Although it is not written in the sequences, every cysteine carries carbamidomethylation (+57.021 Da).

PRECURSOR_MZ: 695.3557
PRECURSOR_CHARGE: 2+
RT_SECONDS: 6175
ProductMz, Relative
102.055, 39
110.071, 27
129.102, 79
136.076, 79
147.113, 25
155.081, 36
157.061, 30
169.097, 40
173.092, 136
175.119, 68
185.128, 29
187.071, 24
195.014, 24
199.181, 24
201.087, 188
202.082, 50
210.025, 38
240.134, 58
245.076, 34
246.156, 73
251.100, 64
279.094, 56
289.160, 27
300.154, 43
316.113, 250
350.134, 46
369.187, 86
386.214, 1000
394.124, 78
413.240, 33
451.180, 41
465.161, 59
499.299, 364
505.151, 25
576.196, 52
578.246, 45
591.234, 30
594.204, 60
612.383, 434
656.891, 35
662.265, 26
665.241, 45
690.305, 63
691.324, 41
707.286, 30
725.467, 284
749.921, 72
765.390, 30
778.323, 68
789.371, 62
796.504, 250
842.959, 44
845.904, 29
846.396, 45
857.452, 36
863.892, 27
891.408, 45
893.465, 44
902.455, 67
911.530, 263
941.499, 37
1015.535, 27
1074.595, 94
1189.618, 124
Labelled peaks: y1 +R (175.119) | y3 +GG (289.160) | y4 +P (386.214) | y5 +I (499.299) | y6 +L (612.383) | y7 +L (725.467) | y8 +A (796.504) | y9 +D (911.530) | y10 +Y (1074.595) | y11 +D (1189.618) | b2 +AE (201.087) | b3 +D (316.113) | b5 +YD (594.204) | b6 +A (665.241) | b7 +L (778.323) | b8 +L (891.408) | y4-NH3 (369.187) | b5-H2O (576.196) | a2 (173.092) | int(PG) (155.081) | int(AL) (185.128) | int(DA) (187.071) | int(ED) (245.076) | int(DAL) (300.154) | int(YDA) (350.134) | int(DYD) (394.124) | int(DALL) (413.240) | int(DYDA) (465.161) | E immonium (102.055) | Y immonium (136.076)
Sequence: AEDYDALLIPGGR
ID confidence: high, 99%
Mods: none
Chemical formula: C61H96N16O21
Calculated mass: 1388.6936 Da
Intensity explained: 75%
Organism: Pseudomonas aeruginosa
Measured neutral mass: 1388.697 Da
Order taken from the database: A1-E2

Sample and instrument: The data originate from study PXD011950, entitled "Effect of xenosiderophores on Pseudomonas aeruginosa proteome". The biological source of the sample is Pseudomonas aeruginosa PAO1. The study asks how Pseudomonas aeruginosa changes its proteome when it senses siderophores made by other microbes (xenosiderophores). PAO1 was grown under iron starvation with or without different xenosiderophores, and cell lysates were analysed by shotgun proteomics in biological triplicates. The sample: strain: PAO1; material: cell lysate; medium: iron-starvation medium. Protein digestion was performed with trypsin. Measured on Q Exactive.